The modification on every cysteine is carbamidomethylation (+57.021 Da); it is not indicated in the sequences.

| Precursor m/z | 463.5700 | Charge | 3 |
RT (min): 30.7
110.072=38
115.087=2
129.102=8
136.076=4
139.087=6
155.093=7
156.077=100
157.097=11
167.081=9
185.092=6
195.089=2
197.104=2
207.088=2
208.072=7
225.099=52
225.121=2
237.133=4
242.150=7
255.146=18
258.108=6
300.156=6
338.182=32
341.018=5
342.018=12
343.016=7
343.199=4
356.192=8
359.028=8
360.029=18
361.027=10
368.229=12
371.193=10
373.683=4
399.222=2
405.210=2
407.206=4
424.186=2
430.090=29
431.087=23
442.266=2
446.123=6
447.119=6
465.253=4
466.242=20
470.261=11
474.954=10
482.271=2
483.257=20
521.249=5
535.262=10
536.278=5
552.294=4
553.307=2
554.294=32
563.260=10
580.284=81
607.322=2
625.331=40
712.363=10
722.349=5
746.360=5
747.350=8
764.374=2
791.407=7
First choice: SHIQNPSAADLVH (0.99)
Modified residues: none; Precursor error: +2.7 ppm; Explained intensity: 72%; From protein: Epidermal growth factor receptor kinase substrate 8 (EPS8, Q12929); Protein positions: 347-359; Measured neutral mass: 1387.688 Da
Ion assignments:
110.072=38 Imm-H
115.087=2 ?
129.102=8 ?
136.076=4 ?
139.087=6 ?
155.093=7 ?
156.077=100 y1
157.097=11 int(PS-CO)
167.081=9 int(PS-H2O)
185.092=6 int(PS)
195.089=2 ?
197.104=2 a2
207.088=2 b2-H2O
208.072=7 ?
225.099=52 b2
225.121=2 ?
237.133=4 y2-H2O
242.150=7 int(IQ)
255.146=18 y2
258.108=6 int(AAD)
300.156=6 int(ADL)
338.182=32 b3
341.018=5 ?
342.018=12 ?
343.016=7 ?
343.199=4 ?
356.192=8 int(IQN)
359.028=8 ?
360.029=18 ?
361.027=10 ?
368.229=12 y3
371.193=10 int(AADL)
373.683=4 b7-H2O^2
399.222=2 int(ADLV)
405.210=2 y8^2
407.206=4 ?
424.186=2 ?
430.090=29 ?
431.087=23 ?
442.266=2 ?
446.123=6 ?
447.119=6 ?
465.253=4 ?
466.242=20 b4
470.261=11 ?
474.954=10 ?
482.271=2 ?
483.257=20 y4
521.249=5 ?
535.262=10 ?
536.278=5 y5-H2O
552.294=4 a5
553.307=2 ?
554.294=32 y5
563.260=10 b5-NH3
580.284=81 b5
607.322=2 y6-H2O
625.331=40 y6
712.363=10 y7
722.349=5 ?
746.360=5 b7-H2O
747.350=8 b7-NH3
764.374=2 b7
791.407=7 y8-H2O

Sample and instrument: Taxonomy: Homo sapiens. Fragmentation | HCD.